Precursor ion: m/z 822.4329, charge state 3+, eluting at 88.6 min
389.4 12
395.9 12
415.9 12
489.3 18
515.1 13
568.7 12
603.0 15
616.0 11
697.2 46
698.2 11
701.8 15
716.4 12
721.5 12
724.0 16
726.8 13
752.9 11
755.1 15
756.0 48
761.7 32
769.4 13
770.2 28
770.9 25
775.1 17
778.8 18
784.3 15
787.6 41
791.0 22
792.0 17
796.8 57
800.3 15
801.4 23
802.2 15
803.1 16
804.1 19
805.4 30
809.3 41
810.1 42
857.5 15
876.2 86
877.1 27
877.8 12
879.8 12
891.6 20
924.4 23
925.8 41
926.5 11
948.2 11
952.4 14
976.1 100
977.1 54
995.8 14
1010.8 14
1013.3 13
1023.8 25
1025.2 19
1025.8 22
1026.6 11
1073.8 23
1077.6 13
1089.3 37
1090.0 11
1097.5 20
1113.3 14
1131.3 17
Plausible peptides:
#1 [Carbamidomethyl]-DDQVTVIGAGVTLHEALAAAESLK	60%
#2 DD[Carbamidomethyl]QVTVIGAGVTLHEALAAAESLK	5%
#3 D[Carbamidomethyl]DQVTVIGAGVTLHEALAAAESLK	5%
Neutral mass: 2464.277 Da
Peak assignments for the leading candidate: 515.1 = b4, 697.2 = b6-H2O, 698.2 = b6-H2O iso1, 791.0 = y16(2+), 796.8 = b15(2+), 876.2 = y18(2+), 924.4 = b18(2+), 925.8 = y19(2+), 976.1 = y20(2+), 995.8 = b20(2+), 1025.8 = y21(2+), 1090.0 = y22(2+)

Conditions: Digestion: trypsin. Fragmented using CID. Low-resolution MS/MS; allow 0.5 m/z on fragment masses.